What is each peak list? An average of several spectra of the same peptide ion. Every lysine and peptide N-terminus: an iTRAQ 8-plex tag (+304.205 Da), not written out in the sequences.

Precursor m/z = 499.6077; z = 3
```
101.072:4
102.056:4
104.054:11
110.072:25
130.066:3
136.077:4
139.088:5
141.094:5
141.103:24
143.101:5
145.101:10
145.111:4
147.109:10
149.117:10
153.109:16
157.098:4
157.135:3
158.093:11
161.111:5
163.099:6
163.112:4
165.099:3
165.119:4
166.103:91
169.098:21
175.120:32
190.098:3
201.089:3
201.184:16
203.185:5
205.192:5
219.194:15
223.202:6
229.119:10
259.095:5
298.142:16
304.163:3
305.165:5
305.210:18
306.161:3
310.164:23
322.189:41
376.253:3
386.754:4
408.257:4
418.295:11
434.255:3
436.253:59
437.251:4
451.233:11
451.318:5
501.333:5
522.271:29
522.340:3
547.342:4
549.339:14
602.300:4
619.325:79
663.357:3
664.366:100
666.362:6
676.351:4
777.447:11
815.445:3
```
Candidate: MLDLTPAEFR
Confidence: 0.99
PTMs: only the fixed ones | Molecular formula: C60[13C]7H109N16[15N]O19S | Monoisotopic mass: 1495.8012 Da | Matched intensity: 62% | Protein: Transcriptional regulatory protein BaeR (baeR, P69228) | Organism: Escherichia coli | Order taken from the database: none
Labelled peaks: {"immonium E": 102.06, "immonium M": 104.05, "int. PA-CO": 141.10, "y1-NH3": 158.09, "int. PA": 169.10, "y1": 175.12, "int. AE": 201.09, "int. LD": 229.12, "int. PAE": 298.14, "y2-NH3": 305.17, "intact tag": 305.21, "y5++": 310.16, "y2": 322.19, "a1": 408.26, "b1": 436.25, "b1 iso1": 437.25, "y3": 451.23, "y4": 522.27, "b2": 549.34, "y5-NH3": 602.30, "y5": 619.33, "b3": 664.37, "b4": 777.45, "y7-H2O": 815.45}

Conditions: The specimen is from Escherichia coli. Ions fragmented via HCD.